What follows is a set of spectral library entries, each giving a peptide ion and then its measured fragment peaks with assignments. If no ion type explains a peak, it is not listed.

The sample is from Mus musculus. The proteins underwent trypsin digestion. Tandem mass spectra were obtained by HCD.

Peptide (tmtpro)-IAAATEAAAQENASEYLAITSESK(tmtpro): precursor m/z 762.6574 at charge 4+
peak 115.09 / 3 int. AA-28
peak 136.08 / 19 imm. Y
peak 143.08 / 5 int. AA
peak 157.13 / 5 int. LA-28
peak 161.09 / 4 int. TS-28
peak 171.08 / 6 int. TS-18
peak 185.13 / 3 int. LA
peak 189.09 / 6 int. TS
peak 199.07 / 5 int. SE-18
peak 200.10 / 6 int. AQ
peak 213.09 / 8 int. TE-18
peak 215.14 / 5 int. IT
peak 217.08 / 6 int. SE
peak 231.10 / 6 int. TE
peak 258.11 / 8 int. QE
peak 271.14 / 3 int. AAQ
peak 302.14 / 4 int. ATE
peak 315.13 / 3 int. ENA
peak 329.15 / 4 int. AQE
peak 372.15 / 3 int. QEN
peak 380.15 / 5 int. SEY
peak 418.30 / 9 b1
peak 443.19 / 4 int. AQEN
peak 451.32 / 49 y1
peak 489.34 / 10 b2
peak 538.35 / 100 y2
peak 560.37 / 19 b3
peak 631.41 / 36 b4
peak 649.39 / 8 y3-18
peak 667.40 / 40 y3
peak 714.45 / 19 b5-18
peak 732.46 / 19 b5
peak 736.42 / 7 y4-18
peak 754.43 / 68 y4
peak 837.46 / 9 y5-18
peak 843.49 / 4 b6-18
peak 855.48 / 80 y5
peak 861.50 / 27 b6
peak 932.54 / 29 b7
peak 950.55 / 4 y6-18
peak 968.56 / 22 y6
peak 1003.58 / 34 b8
peak 1021.59 / 4 y7-18
peak 1039.60 / 20 y7
peak 1074.61 / 27 b9
peak 1152.68 / 6 y8
peak 1202.67 / 8 b10
peak 1315.75 / 4 y9
peak 1331.71 / 6 b11
Confidence in the match: 0.99

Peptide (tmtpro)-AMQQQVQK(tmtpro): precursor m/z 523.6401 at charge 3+
peak 200.14 / 3 int. QV-28
peak 226.16 / 3 y1(2+)
peak 228.13 / 5 int. QV
peak 257.12 / 16 int. QQ
peak 260.11 / 3 int. MQ
peak 281.68 / 14 y2-17(2+)
peak 290.19 / 6 y2(2+)
peak 305.21 / 11 tag ion
peak 339.73 / 3 y3(2+)
peak 348.26 / 6 a1
peak 376.25 / 59 b1
peak 451.32 / 68 y1
peak 479.30 / 5 a2
peak 507.29 / 100 b2
peak 561.37 / 15 y2-18
peak 562.35 / 46 y2-17
peak 579.38 / 96 y2
peak 607.36 / 10 a3
peak 635.35 / 82 b3
peak 678.45 / 49 y3
peak 735.42 / 6 a4
peak 763.41 / 43 b4
peak 788.49 / 3 y4-18
peak 789.48 / 7 y4-17
peak 806.51 / 10 y4
peak 874.44 / 5 b5-17
peak 891.47 / 29 b5
peak 990.54 / 5 b6
Confidence in the match: 0.99